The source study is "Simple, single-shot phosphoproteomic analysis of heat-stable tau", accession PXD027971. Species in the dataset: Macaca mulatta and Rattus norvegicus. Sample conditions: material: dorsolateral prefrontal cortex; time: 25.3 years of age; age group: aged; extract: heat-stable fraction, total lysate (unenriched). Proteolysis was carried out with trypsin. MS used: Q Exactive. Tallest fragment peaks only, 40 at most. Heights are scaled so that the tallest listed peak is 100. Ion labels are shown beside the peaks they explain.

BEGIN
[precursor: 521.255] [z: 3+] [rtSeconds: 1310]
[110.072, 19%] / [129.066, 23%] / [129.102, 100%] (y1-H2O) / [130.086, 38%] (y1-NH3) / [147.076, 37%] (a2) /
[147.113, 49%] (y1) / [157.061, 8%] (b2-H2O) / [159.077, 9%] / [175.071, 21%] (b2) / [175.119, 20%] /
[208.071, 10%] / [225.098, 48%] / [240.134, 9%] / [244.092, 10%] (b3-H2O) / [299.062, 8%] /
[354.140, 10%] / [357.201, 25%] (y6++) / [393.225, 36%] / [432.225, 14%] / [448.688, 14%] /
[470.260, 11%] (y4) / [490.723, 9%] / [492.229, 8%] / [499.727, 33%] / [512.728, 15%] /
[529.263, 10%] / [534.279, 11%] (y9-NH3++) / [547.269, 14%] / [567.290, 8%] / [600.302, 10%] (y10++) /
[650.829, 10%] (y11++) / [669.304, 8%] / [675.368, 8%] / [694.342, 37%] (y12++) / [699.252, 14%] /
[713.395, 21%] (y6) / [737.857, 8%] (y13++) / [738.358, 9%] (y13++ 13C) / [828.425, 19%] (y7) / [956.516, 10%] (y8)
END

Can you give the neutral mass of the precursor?
The value is 1560.743 Da, the product of (m/z − 1.00728) and 3.

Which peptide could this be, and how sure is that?
#1 SSSTDQKDSRPPEK: 99%

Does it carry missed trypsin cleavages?
Uncut after K7; total 1.

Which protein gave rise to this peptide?
Neurofilament heavy polypeptide (NEFH, A0A5F7ZGF5, Macaca mulatta), residues 994 to 1007.